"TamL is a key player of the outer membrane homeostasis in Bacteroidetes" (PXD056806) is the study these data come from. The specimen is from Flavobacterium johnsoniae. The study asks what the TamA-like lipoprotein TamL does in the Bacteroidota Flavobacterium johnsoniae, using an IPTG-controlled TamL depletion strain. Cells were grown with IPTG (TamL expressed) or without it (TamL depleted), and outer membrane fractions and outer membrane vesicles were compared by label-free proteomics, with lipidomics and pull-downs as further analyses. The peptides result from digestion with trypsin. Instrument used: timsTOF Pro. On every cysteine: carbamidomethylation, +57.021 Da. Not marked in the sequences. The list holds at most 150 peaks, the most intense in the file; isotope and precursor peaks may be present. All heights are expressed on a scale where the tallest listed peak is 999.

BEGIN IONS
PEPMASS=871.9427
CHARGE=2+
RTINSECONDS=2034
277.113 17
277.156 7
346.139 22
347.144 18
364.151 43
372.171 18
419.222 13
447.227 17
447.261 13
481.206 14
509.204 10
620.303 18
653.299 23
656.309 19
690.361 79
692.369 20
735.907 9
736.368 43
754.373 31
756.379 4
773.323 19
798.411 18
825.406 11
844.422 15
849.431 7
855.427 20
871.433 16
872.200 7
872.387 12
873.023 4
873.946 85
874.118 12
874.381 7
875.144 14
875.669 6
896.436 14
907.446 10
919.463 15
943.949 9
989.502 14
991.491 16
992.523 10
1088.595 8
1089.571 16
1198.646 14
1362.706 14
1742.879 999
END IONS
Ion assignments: 690.361 = y(13) 2+; 736.368 = b(6)-H2O; 364.151 = b(3); 754.373 = b(6); 346.139 = b(3)-H2O; 620.303 = y(6); 798.411 = y(15) 2+; 277.113 = b(2); 989.502 = y(10); 896.436 = b(8); 1198.646 = y(12)-H2O; 1362.706 = y(13)-NH3; 419.222 = y(4); 825.406 = b(7); 509.204 = b(4)-H2O
Best candidate: FESYKVAANLNSGQSK
ID confidence: confident
Calculated mass: 1741.8635 Da
Precursor error: +4.2 ppm
Explained intensity: 20%
Protein: Outer membrane receptor for ferrienterochelin and colicins (SAMN05444388_103236, A0A1M5KW87)
Protein positions: 494-509
Taxon: Flavobacterium johnsoniae
Observed mass: 1741.871 Da
Residues whose order the peaks leave open: Y4-V6, N9-L10, N11-S12, G13-K16